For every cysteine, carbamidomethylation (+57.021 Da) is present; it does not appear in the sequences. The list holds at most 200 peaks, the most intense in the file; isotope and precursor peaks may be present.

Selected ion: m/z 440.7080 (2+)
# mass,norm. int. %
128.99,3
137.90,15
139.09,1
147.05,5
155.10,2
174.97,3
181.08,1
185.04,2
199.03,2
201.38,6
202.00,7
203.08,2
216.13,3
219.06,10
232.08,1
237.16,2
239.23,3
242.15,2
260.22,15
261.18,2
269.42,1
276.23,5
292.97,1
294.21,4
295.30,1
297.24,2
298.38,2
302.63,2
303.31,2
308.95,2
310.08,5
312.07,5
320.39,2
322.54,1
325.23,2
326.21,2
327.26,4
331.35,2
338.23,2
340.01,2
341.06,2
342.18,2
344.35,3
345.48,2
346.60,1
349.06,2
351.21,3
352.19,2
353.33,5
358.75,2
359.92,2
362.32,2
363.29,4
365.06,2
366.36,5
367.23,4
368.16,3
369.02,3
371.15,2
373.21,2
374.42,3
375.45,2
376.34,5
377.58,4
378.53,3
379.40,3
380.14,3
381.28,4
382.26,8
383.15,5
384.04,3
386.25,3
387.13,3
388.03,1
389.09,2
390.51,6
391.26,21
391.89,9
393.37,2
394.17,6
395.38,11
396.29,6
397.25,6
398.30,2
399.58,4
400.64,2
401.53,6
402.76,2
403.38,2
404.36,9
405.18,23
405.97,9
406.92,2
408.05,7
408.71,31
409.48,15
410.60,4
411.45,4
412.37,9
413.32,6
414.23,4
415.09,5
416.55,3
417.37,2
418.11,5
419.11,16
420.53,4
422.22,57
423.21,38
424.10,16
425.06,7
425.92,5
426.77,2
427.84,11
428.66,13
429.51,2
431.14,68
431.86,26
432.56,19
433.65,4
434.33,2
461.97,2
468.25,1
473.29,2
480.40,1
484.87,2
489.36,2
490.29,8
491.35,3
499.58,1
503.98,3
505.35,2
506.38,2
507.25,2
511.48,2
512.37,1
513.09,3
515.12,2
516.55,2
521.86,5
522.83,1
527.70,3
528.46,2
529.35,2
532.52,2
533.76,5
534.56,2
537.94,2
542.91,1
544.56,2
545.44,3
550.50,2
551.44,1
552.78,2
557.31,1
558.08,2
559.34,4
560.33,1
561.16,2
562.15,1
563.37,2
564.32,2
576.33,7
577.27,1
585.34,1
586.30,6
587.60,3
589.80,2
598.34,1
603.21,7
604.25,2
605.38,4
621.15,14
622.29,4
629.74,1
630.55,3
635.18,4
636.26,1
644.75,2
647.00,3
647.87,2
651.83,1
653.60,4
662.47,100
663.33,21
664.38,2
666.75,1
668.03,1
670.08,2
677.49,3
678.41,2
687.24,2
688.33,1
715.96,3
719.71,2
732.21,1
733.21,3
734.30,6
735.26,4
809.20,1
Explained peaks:
* 662.47 = y6
* 431.86 = precursor-H2O 2+
* 405.18 = y7 2+
* 391.26 = b4
* 663.33 = y6 isotope
* 260.22 = y2
* 621.15 = b6
* 219.06 = b2
* 490.29 = y4
* 734.30 = b7
* 147.05 = y1
* 605.38 = y5
* 622.29 = b6 isotope
* 491.35 = y4 isotope
Top hit: AM(+15.99)GDTEIK - high
Mods: oxidation on M2; Formula: C35H61N9O15S; Mass error: +0.8 ppm; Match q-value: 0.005; Source protein: Coatomer subunit beta' (Copb2, O55029); Residues: 329-336; Taxon: Mus musculus; Neutral mass: 879.401 Da

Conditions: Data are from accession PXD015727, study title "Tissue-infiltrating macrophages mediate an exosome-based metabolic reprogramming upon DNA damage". In terms of species, the sample is from Mus musculus. Conditions of this sample: run type: fraction series; material: bone marrow-derived macrophage conditioned medium; medium: serum-free medium; time: 24 hours culture; extract: SDS-PAGE gel slices, in-gel trypsin digest. Proteolytic enzyme: trypsin. Mass spectrometer: LTQ Orbitrap. Expect fragment mass errors of up to 0.5 m/z.